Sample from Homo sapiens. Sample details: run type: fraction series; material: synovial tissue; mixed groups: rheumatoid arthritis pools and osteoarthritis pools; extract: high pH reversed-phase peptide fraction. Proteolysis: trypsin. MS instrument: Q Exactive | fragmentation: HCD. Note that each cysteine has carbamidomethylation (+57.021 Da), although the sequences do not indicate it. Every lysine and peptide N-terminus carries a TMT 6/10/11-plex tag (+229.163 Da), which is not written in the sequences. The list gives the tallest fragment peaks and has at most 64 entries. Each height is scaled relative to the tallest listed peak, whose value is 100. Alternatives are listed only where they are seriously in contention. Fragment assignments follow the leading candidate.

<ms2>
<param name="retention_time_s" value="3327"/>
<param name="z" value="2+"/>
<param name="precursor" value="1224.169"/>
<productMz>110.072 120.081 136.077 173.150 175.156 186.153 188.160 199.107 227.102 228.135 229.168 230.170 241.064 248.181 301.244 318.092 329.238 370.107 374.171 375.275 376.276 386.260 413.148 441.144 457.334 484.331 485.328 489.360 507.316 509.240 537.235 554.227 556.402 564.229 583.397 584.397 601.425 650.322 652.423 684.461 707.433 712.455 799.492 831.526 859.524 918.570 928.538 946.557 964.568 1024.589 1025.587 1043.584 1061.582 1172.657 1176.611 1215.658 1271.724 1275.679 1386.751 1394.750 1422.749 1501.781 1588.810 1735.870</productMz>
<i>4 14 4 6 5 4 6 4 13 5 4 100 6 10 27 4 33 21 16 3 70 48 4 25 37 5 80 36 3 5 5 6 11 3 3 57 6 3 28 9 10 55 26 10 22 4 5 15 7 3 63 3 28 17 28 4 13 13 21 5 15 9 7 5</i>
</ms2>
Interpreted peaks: {"376.276": "y1", "489.360": "y2", "652.423": "y3", "799.492": "y4", "928.538": "y5", "1025.587": "y6", "1172.657": "y7", "1271.724": "y8", "1386.751": "y9", "1501.781": "y10", "1588.810": "y11", "1735.870": "y12", "329.238": "b1", "386.260": "b2", "485.328": "b3", "584.397": "b4", "712.455": "b5", "859.524": "b6", "946.557": "b7", "1061.582": "b8", "1176.611": "b9", "1275.679": "b10", "1422.749": "b11", "301.244": "a1", "457.334": "a3", "556.402": "a4", "684.461": "a5", "831.526": "a6", "1394.750": "a11", "1215.658": "p-NH3++", "199.107": "int(PE-CO)", "227.102": "int(PE)", "228.135": "int(VQ)", "318.092": "int(SN(deam)D)", "374.171": "int(FPE)", "537.235": "int(PEFY)", "650.322": "int(PEFYL)", "120.081": "Imm-F", "136.077": "Imm-Y", "230.170": "tag ion"}
Sequences that fit:
- VGVVQFSN(deam)DVFPEFYLK (0.99)
Elemental formula: C112[13C]8H177N21[15N]2O31 | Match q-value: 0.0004 | Protein match: Collagen alpha-3(VI) chain (COL6A3, P12111) | Order taken from the database: none